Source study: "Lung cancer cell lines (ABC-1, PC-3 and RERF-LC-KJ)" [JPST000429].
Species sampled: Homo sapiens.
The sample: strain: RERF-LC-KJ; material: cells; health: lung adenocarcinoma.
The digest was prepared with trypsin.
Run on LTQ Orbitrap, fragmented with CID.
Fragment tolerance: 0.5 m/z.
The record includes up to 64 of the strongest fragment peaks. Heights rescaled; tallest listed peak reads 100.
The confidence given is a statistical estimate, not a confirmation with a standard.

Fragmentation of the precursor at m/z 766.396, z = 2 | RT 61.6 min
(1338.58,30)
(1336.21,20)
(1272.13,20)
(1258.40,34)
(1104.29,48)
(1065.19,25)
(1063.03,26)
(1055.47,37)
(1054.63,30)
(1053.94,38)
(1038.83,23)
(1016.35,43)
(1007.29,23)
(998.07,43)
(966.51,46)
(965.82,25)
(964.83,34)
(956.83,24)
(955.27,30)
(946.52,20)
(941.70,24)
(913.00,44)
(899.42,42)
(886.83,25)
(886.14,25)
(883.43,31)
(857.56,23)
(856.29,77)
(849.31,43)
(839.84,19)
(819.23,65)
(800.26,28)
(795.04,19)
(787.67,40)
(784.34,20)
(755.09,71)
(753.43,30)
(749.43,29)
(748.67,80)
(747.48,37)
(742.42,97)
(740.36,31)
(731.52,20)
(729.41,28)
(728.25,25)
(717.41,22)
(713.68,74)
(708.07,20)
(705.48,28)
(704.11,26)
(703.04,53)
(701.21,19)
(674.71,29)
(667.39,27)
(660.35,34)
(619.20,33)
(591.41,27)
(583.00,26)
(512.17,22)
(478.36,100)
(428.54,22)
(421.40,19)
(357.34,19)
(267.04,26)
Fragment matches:
ion	m/z
y5	591.41
y7	819.23
y10	1104.29
b12	1258.40
a8	800.26
Best candidate: GQIEGEVDLIGM(ox)VR, 99%
Modifications: oxidation on M12; Monoisotopic mass: 1530.7712 Da; Bonds covered: 4 of 13; Organism: Homo sapiens; Precursor neutral mass: 1530.777 Da